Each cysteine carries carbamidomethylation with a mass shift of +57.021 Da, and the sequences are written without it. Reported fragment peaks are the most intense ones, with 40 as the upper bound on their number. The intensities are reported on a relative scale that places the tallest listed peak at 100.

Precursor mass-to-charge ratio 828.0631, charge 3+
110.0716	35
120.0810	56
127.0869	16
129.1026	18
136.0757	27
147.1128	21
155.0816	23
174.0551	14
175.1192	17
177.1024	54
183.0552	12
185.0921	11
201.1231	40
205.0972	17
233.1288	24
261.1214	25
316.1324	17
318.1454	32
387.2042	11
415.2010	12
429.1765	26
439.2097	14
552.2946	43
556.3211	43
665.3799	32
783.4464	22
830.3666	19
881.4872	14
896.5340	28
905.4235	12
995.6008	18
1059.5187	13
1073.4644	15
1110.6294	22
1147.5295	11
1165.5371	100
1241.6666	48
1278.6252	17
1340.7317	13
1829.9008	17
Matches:
* GFGPYMPGFHLIPYNDTDALEK: 90%
Modified residues: none | Observed mass: 2481.167 Da | Order not fixed by the main ion series: G1-F2, G3-M6, P7-L11, P13-Y14, N15-E21
Fragment annotation: y10 at 1165.5371; imm. F at 120.0810; a2 at 177.1024; internal PGFHL at 552.2946; imm. H at 110.0716; internal PGFHLI at 665.3799; internal GPY at 318.1454; imm. Y at 136.0757; y1 at 147.1128; y1-H2O at 129.1026; y16 at 1829.9008; b2 at 205.0972; y11 at 1278.6252; b10-H2O at 1073.4644; internal PGFH at 439.2097; y8 at 905.4235; y10-H2O at 1147.5295

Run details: Species in the dataset: Spodoptera frugiperda and Trichoplusia ni. Recorded for this sample: strain: Sf21; material: cells; extract: tryptic peptides, high pH reversed-phase prefractionated; method: MaxQuant Andromeda peak list, HCD FTMS. Digestion enzyme: trypsin. Charge deconvolution was applied to those fragments whose charge was readable.